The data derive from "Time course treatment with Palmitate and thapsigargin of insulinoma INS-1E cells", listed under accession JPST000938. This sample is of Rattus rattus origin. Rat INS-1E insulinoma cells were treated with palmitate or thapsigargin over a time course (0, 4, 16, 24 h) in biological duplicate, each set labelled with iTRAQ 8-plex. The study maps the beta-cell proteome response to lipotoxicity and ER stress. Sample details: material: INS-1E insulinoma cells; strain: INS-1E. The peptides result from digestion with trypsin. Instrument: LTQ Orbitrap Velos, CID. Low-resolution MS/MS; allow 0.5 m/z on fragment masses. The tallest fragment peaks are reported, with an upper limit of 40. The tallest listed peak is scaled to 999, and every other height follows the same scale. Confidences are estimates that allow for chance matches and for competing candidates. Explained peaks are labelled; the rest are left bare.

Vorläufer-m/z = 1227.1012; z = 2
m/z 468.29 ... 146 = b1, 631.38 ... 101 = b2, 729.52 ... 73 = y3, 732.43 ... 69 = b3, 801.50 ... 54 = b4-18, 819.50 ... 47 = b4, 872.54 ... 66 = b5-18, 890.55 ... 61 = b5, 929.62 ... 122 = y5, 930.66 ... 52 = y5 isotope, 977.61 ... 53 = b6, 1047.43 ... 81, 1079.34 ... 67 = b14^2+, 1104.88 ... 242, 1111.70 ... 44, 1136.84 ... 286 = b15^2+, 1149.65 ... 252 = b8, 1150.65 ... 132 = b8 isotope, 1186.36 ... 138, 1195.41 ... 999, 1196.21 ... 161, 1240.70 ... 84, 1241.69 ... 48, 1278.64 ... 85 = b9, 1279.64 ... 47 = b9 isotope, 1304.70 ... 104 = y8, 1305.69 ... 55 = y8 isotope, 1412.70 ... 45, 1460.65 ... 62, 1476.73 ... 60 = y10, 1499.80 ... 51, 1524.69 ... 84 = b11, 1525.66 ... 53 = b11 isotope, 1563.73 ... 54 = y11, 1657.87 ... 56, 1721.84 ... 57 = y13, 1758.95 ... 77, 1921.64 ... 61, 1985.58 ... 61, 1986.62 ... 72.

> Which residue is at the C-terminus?
Y, that is, tyrosine.

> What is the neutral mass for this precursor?
Multiplying (m/z − 1.00728) by 2 gives a neutral mass of 2452.188 Da.

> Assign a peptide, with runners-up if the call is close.
(+304.21)-YYTSASGDEM(+15.99)VSLK(+304.21)DY - 0.99